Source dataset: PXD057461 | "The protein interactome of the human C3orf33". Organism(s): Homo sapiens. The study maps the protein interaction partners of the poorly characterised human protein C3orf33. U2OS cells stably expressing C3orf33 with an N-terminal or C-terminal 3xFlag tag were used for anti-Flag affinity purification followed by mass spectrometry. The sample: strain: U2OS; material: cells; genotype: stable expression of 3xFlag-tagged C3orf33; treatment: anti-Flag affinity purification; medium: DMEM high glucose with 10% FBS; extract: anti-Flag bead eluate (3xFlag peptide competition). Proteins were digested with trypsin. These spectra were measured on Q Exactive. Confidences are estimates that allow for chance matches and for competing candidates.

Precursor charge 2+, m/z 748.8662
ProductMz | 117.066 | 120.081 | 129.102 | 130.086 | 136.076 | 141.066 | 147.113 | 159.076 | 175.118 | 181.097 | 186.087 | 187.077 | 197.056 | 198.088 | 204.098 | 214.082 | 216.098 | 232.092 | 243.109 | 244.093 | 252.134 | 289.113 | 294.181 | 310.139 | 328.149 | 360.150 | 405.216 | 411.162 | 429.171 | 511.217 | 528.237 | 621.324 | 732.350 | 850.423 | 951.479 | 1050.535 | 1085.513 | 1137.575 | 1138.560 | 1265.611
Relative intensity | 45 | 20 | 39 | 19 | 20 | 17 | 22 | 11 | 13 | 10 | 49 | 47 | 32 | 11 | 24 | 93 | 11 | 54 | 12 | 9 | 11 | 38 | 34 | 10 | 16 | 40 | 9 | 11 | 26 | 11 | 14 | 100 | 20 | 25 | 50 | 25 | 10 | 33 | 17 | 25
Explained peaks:
117.066	a_1
120.081	immonium F
129.102	y_1-18
130.086	y_1-17
141.066	internal AS-18
147.113	y_1
159.076	internal AS
198.088	internal SGA-18
204.098	a_2
214.082	b_2-18
216.098	internal SGA
232.092	b_2
289.113	b_3
294.181	y_2
310.139	internal PTE-18
328.149	internal PTE
360.150	b_4
405.216	y_3-18
429.171	b_5-18
528.237	b_6-18
621.324	y_5
732.350	y_6-17
850.423	y_7
951.479	y_8
1050.535	y_9
1137.575	y_10
Best match: (+57.02)-SSGASVTTQPTEFK
Assignment confidence: 0.75
Neutral mass: 1495.718 Da